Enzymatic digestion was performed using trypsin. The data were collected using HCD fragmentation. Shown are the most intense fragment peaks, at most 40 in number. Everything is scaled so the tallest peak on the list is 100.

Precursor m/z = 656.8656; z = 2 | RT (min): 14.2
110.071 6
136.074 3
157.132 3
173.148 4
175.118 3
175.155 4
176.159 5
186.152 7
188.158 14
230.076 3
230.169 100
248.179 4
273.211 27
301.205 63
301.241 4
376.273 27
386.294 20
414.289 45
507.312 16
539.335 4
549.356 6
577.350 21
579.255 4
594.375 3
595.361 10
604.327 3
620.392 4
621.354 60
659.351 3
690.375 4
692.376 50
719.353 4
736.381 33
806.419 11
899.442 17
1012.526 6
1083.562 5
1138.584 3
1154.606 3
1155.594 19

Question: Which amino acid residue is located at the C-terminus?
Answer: Lysine, written K.

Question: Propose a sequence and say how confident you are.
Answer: {"[TMT6plex]-TFVDNMK[TMT6plex]": 0.85}

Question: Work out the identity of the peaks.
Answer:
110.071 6 ?
136.074 3 ?
157.132 3 ?
173.148 4 ?
175.118 3 ?
175.155 4 ?
176.159 5 ?
186.152 7 ?
188.158 14 ?
230.076 3 ?
230.169 100 whole tag
248.179 4 ?
273.211 27 ?
301.205 63 ?
301.241 4 ?
376.273 27 y1
386.294 20 ?
414.289 45 ?
507.312 16 y2
539.335 4 ?
549.356 6 a3
577.350 21 b3
579.255 4 ?
594.375 3 ?
595.361 10 ?
604.327 3 y3-17
620.392 4 ?
621.354 60 y3
659.351 3 ?
690.375 4 ?
692.376 50 b4
719.353 4 y4-17
736.381 33 y4
806.419 11 b5
899.442 17 ?
1012.526 6 ?
1083.562 5 ?
1138.584 3 ?
1154.606 3 ?
1155.594 19 ?

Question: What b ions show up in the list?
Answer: b3, b4 and b5.